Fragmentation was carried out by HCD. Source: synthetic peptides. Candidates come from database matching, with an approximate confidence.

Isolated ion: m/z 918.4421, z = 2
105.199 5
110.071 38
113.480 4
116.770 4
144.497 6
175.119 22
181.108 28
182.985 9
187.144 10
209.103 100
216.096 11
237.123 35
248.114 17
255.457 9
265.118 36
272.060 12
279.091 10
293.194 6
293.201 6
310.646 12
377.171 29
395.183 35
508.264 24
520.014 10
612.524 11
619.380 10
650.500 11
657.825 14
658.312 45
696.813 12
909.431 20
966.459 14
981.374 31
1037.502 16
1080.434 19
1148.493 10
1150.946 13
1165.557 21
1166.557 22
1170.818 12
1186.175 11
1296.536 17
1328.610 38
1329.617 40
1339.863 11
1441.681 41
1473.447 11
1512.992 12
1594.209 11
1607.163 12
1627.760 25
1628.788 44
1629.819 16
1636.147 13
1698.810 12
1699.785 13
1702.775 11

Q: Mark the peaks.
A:
imm(H) 110.071
y1 175.119
a2 181.108
b2 209.103
b3-H2O 377.171
b3 395.183
b4 508.264
prec-H2O++ 909.431
y7 966.459
y8 1037.502
y9 1165.557
y9 isotope 1166.557
y10 1328.610
y10 isotope 1329.617
y11 1441.681
y12 1627.760
y13 1698.810

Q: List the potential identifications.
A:
- HAWLYQAEEEFEKR | 0.99

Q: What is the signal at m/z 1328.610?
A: m/z 1328.610 is due to y10, that is, the last 10 residues (YQAEEEFEKR), charge 1+.

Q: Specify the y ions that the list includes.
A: y1, y7, y8, y9, y10, y11, y12 and y13.